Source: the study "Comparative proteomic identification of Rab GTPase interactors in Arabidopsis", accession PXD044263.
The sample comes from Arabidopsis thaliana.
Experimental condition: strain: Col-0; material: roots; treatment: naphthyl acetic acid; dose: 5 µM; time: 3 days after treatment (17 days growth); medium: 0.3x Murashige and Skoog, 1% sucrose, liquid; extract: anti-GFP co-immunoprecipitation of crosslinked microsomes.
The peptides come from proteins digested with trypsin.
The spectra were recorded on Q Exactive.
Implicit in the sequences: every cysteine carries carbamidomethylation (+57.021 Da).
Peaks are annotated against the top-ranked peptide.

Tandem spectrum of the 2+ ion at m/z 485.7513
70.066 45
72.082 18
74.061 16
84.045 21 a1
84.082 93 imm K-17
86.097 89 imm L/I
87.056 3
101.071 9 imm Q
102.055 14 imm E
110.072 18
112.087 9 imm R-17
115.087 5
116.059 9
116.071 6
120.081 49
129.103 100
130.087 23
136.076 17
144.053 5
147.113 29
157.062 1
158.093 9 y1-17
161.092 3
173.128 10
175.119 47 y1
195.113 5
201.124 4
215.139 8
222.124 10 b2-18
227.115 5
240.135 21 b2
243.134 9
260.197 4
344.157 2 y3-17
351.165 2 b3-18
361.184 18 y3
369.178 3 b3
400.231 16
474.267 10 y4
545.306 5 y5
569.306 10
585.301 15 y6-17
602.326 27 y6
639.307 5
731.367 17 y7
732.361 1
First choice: (pyro)-QKEGAIGER
Match confidence: almost certain
PTMs: cyclisation to pyroglutamate on the N-terminus | Elemental formula: C40H67N13O15 | Theoretical neutral mass: 969.4880 Da | Error: +0.1 ppm | Explained intensity: 50% | Bonds covered: 6 of 8 | Observed mass: 969.488 Da | Order taken from the database: Q1-K2, G7-E8